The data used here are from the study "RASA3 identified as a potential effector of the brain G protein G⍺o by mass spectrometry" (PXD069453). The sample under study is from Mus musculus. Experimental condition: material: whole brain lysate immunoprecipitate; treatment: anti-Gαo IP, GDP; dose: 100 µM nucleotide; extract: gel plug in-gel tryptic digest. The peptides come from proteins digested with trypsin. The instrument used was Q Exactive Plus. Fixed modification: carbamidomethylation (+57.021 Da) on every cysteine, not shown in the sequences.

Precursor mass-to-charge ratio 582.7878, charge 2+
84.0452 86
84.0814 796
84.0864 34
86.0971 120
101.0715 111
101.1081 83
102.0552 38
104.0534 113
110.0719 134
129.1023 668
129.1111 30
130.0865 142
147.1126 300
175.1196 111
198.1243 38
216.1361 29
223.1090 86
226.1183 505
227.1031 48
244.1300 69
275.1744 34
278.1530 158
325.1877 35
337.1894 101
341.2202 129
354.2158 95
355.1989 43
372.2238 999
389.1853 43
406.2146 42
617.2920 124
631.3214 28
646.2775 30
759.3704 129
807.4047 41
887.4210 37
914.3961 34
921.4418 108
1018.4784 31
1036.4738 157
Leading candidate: KDNSNSLQMK
How sure: confident
Modified residues: none
Monoisotopic mass: 1163.5605 Da
Intensity explained: 65%
Cleavages seen: 7 of 9
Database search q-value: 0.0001
Protein match: RAS guanyl-releasing protein 2 (Rasgrp2, Q9QUG9)
Peak labels: 84.0814 -> imm K-NH3, 129.1023 -> y1-H2O, 226.1183 -> b2-H2O, 147.1126 -> y1, 278.1530 -> y2, 1036.4738 -> y9, 130.0865 -> y1-NH3, 759.3704 -> b7, 86.0971 -> imm L/I, 104.0534 -> imm M, 101.0715 -> imm Q, 921.4418 -> y8, 84.0452 -> imm Q-NH3, 101.1081 -> a1, 244.1300 -> b2, 227.1031 -> b2-NH3, 389.1853 -> y3-NH3, 406.2146 -> y3, 807.4047 -> y7, 887.4210 -> b8, 1018.4784 -> b9, 646.2775 -> b6, 216.1361 -> a2